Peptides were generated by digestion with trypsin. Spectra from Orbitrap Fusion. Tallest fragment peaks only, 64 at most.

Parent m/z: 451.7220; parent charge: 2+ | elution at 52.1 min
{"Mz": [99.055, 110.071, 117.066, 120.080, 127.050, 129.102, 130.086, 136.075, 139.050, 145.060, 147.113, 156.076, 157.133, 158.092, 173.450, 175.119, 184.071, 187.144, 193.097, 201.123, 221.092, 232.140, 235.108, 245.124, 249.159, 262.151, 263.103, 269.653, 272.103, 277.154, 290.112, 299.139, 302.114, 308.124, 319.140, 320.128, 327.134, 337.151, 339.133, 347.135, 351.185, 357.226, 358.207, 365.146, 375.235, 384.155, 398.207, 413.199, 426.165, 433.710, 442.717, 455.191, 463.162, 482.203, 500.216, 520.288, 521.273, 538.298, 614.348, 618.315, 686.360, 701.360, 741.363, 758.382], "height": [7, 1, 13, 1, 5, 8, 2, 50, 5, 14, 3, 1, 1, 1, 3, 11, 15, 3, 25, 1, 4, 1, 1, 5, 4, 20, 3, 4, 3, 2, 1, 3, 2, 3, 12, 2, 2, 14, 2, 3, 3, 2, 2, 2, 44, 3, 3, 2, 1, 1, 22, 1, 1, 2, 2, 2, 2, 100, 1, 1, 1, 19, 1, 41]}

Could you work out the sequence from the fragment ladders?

Precursor m/z 451.7220 at 2+ works out to 901.429 Da neutral mass.

From the C-terminus, the y series, with water plus one proton (19.018) as its origin:
y1 175.119: +156.101 = R
y2 262.151: +87.032 = S
y3 375.235: +113.084 = L/I
y4 538.298: +163.063 = Y
y5 701.360: +163.062 = Y
y6 758.382: +57.022 = G
From the final y ion to the full peptide (MH+): 144.05 = a gap that fits G + S (order open)

For the b series, read from the N-terminus and start from a proton (1.007):
b2 145.060: +144.053 = a gap that fits G + S (order open)
b4 365.146: +220.086 = a gap that fits G + Y (order open)

Result: [gap 144.053]GYYLSR, incomplete where a mass is shown. Mass does not tell L from I, so L stands for either.

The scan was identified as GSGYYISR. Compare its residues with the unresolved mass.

GS weighs 144.053, for the gap of 144.053.
The whole peptide comes to 901.429 Da, against 901.429 measured.

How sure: 0.99
Fragment annotation: 175.119 y1, 262.151 y2, 375.235 y3, 538.298 y4, 269.653 y4(2+), 701.360 y5, 351.185 y5(2+), 758.382 y6, 145.060 b2, 365.146 b4, 158.092 y1-NH3, 245.124 y2-NH3, 357.226 y3-H2O, 358.207 y3-NH3, 520.288 y4-H2O, 521.273 y4-NH3, 741.363 y6-NH3, 127.050 b2-H2O, 184.071 b3-H2O, 347.135 b4-H2O, 117.066 a2, 337.151 a4, 442.717 p-H2O(2+), 193.097 int GY-CO, 201.123 int IS, 221.092 int GY, 249.159 int YI-CO, 277.154 int YI, 290.112 int SGY-H2O, 299.139 int YY-CO, 308.124 int SGY, 327.134 int YY, 384.155 int GYY, 136.075 immonium Y